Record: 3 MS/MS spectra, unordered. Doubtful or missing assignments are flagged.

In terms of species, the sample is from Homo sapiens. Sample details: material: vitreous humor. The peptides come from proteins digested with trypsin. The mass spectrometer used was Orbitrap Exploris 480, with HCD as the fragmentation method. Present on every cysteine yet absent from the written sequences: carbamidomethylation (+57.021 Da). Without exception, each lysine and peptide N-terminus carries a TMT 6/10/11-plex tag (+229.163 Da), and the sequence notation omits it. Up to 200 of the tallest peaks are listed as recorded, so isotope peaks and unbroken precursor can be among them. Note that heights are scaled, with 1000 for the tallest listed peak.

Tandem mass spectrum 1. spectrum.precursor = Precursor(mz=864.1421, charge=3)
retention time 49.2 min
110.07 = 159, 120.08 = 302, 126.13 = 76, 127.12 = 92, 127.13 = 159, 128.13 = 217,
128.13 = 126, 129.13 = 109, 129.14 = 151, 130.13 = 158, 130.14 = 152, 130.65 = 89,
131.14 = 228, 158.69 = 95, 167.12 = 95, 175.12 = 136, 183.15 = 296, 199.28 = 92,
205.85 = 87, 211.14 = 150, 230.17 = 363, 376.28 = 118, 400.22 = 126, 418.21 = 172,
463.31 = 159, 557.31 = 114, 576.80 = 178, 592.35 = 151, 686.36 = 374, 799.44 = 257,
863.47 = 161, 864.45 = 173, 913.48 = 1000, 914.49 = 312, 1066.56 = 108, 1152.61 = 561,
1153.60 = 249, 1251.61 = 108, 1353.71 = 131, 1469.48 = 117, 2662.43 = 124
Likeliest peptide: TPEELNPIIVTPPIQAIDQDR selected as M+2 (fairly confident, 90%)
Bond coverage: 7 of 20
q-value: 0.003
Species: Homo sapiens
Ion assignments:
175.12  y1
418.21  y3
1152.61  y10
576.80  y10^2
557.31  b3
686.36  b4
799.44  b5
913.48  b6
863.47  precursor^3
183.15  int PI-CO
211.14  int PI
230.17  tag ion
126.13  tag reporter
127.12  tag reporter
127.13  tag reporter
128.13  tag reporter
128.13  tag reporter
129.13  tag reporter
129.14  tag reporter
130.13  tag reporter
130.14  tag reporter
131.14  tag reporter
914.49  b6 M+1
1153.60  y10 M+1

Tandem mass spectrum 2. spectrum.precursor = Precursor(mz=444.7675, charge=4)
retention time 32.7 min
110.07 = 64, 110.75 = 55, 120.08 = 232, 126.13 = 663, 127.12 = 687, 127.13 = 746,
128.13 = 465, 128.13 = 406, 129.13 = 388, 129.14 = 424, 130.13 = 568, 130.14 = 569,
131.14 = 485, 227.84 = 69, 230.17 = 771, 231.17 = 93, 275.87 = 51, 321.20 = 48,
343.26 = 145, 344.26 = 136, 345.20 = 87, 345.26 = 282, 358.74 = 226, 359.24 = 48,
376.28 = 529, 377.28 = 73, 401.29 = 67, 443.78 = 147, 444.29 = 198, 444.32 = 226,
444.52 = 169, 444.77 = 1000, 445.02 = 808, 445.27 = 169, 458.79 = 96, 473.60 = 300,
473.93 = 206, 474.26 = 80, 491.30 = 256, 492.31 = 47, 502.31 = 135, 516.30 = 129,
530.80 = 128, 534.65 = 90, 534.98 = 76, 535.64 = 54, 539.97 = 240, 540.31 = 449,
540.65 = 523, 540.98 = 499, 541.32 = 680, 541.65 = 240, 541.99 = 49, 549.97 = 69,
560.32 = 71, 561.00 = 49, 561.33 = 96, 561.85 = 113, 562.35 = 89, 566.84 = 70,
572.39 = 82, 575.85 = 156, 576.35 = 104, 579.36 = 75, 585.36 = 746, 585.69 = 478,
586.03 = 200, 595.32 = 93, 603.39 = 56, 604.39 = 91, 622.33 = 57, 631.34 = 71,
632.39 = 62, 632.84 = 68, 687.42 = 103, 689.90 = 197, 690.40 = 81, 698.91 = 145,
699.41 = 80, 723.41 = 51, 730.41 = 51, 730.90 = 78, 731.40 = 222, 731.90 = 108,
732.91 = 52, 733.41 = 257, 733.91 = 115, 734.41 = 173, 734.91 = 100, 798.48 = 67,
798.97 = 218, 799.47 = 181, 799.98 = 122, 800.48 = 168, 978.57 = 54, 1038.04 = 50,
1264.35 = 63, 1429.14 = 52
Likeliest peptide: KELSSFIDK, carrying a sodium ion in place of a proton (+21.982 Da) at an undetermined site (fairly confident, 90%)
Species: Homo sapiens
Ion assignments:
376.28  y1
530.80  y7^2
595.32  y8^2
358.74  b2^2
458.79  b4^2
502.31  b5^2
575.85  b6^2
632.39  b7^2
566.84  b6-H2O^2
444.77  precursor^4
120.08  imm. F
230.17  tag ion
126.13  tag reporter
127.12  tag reporter
127.13  tag reporter
128.13  tag reporter
128.13  tag reporter
129.13  tag reporter
129.14  tag reporter
130.13  tag reporter
130.14  tag reporter
131.14  tag reporter
231.17  tag ion M+1
359.24  b2^2 M+1
377.28  y1 M+1
445.02  precursor^4 M+1
445.27  precursor^4 M+2
576.35  b6^2 M+1

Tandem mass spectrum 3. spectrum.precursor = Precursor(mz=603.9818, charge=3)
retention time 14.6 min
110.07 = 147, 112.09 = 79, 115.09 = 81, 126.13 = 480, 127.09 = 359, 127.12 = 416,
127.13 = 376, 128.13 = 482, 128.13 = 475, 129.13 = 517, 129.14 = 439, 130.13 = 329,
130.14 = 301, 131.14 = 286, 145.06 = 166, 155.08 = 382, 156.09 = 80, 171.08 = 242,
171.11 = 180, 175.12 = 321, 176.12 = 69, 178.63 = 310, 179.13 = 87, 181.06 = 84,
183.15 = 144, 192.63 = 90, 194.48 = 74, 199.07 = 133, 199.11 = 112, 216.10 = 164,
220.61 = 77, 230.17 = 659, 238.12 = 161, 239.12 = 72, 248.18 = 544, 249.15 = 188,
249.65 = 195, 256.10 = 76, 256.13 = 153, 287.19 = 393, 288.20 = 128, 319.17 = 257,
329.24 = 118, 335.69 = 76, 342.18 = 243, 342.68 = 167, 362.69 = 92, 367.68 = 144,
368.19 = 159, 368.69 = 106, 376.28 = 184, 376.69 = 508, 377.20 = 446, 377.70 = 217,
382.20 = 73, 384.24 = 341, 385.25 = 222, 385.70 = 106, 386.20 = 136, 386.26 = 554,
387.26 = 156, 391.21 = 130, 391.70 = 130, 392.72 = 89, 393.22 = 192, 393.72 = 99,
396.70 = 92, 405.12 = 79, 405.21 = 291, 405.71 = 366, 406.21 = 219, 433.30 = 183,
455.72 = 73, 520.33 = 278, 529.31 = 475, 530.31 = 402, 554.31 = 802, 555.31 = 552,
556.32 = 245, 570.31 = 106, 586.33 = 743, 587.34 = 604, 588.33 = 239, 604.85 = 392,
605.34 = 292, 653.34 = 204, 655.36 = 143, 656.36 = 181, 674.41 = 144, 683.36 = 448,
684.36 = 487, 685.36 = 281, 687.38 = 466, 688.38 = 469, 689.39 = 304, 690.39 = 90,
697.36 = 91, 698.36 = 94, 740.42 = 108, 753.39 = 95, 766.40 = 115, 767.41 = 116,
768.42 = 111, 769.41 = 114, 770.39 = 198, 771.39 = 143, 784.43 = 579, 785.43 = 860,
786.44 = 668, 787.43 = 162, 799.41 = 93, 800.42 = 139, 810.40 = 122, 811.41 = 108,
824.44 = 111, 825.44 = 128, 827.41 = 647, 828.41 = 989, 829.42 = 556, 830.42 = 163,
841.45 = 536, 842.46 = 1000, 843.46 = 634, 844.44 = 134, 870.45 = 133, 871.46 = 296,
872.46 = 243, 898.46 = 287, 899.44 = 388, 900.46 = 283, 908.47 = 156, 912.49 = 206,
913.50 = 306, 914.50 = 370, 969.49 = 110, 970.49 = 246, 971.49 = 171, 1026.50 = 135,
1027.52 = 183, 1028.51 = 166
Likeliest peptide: GPP(ox)GESGAAGPTGPIGSR (leaning, 75%)
Ion assignments:
175.12  y1
319.17  y3
529.31  y5
586.33  y6
687.38  y7
784.43  y8
392.72  y8^2
841.45  y9
912.49  y10
287.19  b1
384.24  b2
554.31  b4
683.36  b5
770.39  b6
827.41  b7
898.46  b8
969.49  b9
1026.50  b10
655.36  a5
799.41  a7
870.45  a8
216.10  int SGA
238.12  int GPT-H2O
256.13  int GPT
112.09  imm. R-NH3
230.17  tag ion
126.13  tag reporter
127.12  tag reporter
127.13  tag reporter
128.13  tag reporter
128.13  tag reporter
129.13  tag reporter
129.14  tag reporter
130.13  tag reporter
130.14  tag reporter
131.14  tag reporter
176.12  y1 M+1
288.20  b1 M+1
555.31  b4 M+1
556.32  b4 M+2
771.39  b6 M+1